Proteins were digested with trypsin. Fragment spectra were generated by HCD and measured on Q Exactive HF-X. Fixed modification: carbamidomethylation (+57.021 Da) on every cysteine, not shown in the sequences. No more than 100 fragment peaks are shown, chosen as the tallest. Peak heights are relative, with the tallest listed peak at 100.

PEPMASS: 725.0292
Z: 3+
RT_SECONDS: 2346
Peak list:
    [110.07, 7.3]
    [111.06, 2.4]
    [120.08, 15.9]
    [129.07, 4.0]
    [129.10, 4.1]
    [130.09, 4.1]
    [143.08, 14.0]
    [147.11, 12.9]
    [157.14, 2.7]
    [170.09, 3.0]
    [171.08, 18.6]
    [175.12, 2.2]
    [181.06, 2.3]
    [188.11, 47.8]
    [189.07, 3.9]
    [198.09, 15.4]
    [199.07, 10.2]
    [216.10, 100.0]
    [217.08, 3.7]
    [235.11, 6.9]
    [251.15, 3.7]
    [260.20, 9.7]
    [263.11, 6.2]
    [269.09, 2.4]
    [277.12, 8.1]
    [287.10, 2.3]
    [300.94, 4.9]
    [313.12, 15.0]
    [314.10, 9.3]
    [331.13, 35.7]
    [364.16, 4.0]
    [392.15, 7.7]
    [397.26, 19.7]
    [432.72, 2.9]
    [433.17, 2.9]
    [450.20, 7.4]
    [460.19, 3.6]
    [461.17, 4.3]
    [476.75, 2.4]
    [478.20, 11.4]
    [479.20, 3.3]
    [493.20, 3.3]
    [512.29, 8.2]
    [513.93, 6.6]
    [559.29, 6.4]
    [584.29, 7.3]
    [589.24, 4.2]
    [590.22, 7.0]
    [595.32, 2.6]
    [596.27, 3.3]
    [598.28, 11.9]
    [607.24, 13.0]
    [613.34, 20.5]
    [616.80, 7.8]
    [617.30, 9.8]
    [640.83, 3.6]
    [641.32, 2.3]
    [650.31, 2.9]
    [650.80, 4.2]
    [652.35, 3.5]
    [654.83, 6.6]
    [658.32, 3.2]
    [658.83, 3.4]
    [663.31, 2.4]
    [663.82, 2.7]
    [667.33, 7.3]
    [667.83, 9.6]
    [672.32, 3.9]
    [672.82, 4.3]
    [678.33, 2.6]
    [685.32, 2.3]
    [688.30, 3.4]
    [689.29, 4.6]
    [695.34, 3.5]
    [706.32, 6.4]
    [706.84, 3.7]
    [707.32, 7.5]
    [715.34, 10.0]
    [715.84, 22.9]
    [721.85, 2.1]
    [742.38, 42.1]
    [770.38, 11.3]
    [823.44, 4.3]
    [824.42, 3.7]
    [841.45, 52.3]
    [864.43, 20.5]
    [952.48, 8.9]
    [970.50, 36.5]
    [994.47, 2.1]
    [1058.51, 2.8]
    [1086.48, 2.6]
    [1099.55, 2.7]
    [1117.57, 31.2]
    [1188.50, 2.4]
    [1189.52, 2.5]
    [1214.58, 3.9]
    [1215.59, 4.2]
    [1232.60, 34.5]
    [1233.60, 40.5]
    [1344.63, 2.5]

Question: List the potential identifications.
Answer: EGVGSPAKNTDFEVETDHLK (0.99)

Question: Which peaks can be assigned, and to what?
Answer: 841.45 y7, 742.38 y6, 1233.60 y10 iso1, 970.50 y8, 331.13 int. NTD, 1232.60 y10, 1117.57 y9, 715.84 y12-NH3²⁺, 613.34 y5, 397.26 y3, 120.08 imm F, 313.12 int. NTD-H2O, 147.11 y1, 478.20 int. NTDF, 715.34 y12-H2O²⁺, 617.30 y10²⁺ iso1, 260.20 y2, 667.83 y11²⁺ iso1, 952.48 y8-H2O, 512.29 y4, 616.80 y10²⁺, 392.15 int. DFE, 110.07 imm H, 667.33 y11²⁺, 559.29 y9²⁺, 823.44 y7-H2O, 1215.59 y10-H2O iso1, 130.09 y1-NH3, 129.10 y1-H2O, 364.16 int. TDF, 1214.58 y10-H2O, 824.42 y7-NH3, 493.20 int. TDFE, 658.32 y11-H2O²⁺, 1099.55 y9-H2O, 476.75 y8-H2O²⁺

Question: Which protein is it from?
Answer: DNA-binding response regulator (CKN69_01400, A0A2R7ZYJ2, Carnobacterium divergens), residues 127 to 146.

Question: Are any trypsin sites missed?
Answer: 1 altogether: after K8.

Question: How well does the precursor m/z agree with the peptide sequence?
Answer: The theoretical m/z is 725.0184, which gives an error of +14.8 ppm.